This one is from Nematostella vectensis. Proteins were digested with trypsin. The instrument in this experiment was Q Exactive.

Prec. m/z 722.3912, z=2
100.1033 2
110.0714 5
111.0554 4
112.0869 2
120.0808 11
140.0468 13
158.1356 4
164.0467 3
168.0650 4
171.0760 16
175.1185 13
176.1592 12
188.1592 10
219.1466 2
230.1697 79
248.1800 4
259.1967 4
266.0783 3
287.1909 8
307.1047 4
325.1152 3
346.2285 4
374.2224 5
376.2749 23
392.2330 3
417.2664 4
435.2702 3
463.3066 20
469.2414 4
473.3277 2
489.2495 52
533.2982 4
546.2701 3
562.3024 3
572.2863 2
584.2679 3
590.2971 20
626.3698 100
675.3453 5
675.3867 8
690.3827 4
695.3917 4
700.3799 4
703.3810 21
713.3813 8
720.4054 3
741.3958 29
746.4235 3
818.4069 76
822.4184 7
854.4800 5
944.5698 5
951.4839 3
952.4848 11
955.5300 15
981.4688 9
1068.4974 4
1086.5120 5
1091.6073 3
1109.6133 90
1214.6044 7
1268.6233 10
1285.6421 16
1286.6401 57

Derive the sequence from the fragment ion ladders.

For the precursor at m/z 722.3912 in charge state 2+, the neutral mass is 1442.768 Da.

y series, read from the C-terminus, starting from water plus a proton (19.018):
y1 376.2749: +357.2571 = K(+229.16)
y2 463.3066: +87.0317 = S
y3 626.3698: +163.0632 = Y
y4 741.3958: +115.0260 = tentatively D
y5 854.4800: +113.0842 = L/I
y6 955.5300: +101.0500 = T
From the final y ion to the whole peptide (MH+): 488.25 = a gap that could be C(+57.02) + V, or M + Q, after taking off the terminal +229.16

b series from the N-terminal end, starting value H+ (1.007):
b1 287.1909: +286.1836 = G with the terminal +229.16
b2 374.2224: +87.0315 = S
b3 489.2495: +115.0271 = D
b4 590.2971: +101.0476 = T
b5 703.3810: +113.0839 = L/I
b6 818.4069: +115.0259 = tentatively D
b7 981.4688: +163.0619 = Y
b8 1068.4974: +87.0286 = S
Going from the last b ion to the whole peptide (MH+ minus water): 357.27 = K(+229.16)

Reading, N- to C-terminus: [TMT6plex]-GSDTL<115.0259>YSK[TMT6plex] (unresolved stretches are given as masses). Each L may be isoleucine.

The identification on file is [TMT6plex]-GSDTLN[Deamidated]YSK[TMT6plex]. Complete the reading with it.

The gap of 115.0259 is N[Deamidated], calculated 115.027.
Total: 1442.766 Da calculated, 1442.768 Da from the precursor.

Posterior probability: 99%
Fragment assignments:
* 626.3698 = y3
* 230.1697 = whole tag
* 818.4069 = b6
* 489.2495 = b3
* 741.3958 = y4
* 376.2749 = y1
* 703.3810 = b5
* 463.3066 = y2
* 590.2971 = b4
* 955.5300 = y6
* 981.4688 = b7
* 287.1909 = b1
* 675.3867 = a5
* 713.3813 = precursor-H2O²⁺
* 854.4800 = y5
* 374.2224 = b2
* 1068.4974 = b8
* 346.2285 = a2
* 259.1967 = a1
* 562.3024 = a4
* 572.2863 = b4-H2O